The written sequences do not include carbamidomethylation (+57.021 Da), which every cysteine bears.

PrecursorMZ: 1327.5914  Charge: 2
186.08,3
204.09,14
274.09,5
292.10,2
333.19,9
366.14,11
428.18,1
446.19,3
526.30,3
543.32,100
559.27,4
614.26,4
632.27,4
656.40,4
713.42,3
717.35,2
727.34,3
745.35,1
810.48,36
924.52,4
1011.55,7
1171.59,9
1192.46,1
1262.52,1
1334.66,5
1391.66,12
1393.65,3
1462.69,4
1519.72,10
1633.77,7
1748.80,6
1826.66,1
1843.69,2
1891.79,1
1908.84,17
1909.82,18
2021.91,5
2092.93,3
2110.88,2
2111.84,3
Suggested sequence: WSGQ[Deamidated]TAICDNGAGYCSNPGIPIGTR via the M+1 peak
How sure: 0.90
PTMs: deamidation on Q4
Calculated monoisotopic mass: 2652.1697 Da
Precursor neutral mass: 2653.168 Da (M+1 peak)
Stretches of unproven order: W1-T5, P21-I22, G23-R25
Ions assigned: 333.19 y3 | 543.32 y5 | 656.40 y6 | 713.42 y7 | 810.48 y8 | 924.52 y9 | 1011.55 y10 | 1171.59 y11 | 1334.66 y12 | 1391.66 y13 | 1462.69 y14 | 1519.72 y15 | 1633.77 y16 | 1748.80 y17 | 1908.84 y18 | 2021.91 y19 | 2092.93 y20 | 632.27 b6 | 745.35 b7 | 1262.52 b12 | 1843.69 b17 | 2110.88 b20 | 526.30 y5-17 | 1891.79 y18-17 | 614.26 b6-18 | 727.34 b7-18 | 1826.66 b17-17 | 717.35 a7

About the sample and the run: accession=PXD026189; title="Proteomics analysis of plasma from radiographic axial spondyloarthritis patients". The sample was prepared from Homo sapiens. Experimental condition: material: depleted plasma; time: baseline; treatment: none (pre-treatment); clinical group: axial spondyloarthritis, responder. Digest: trypsin. Acquisition was done on Q Exactive HF.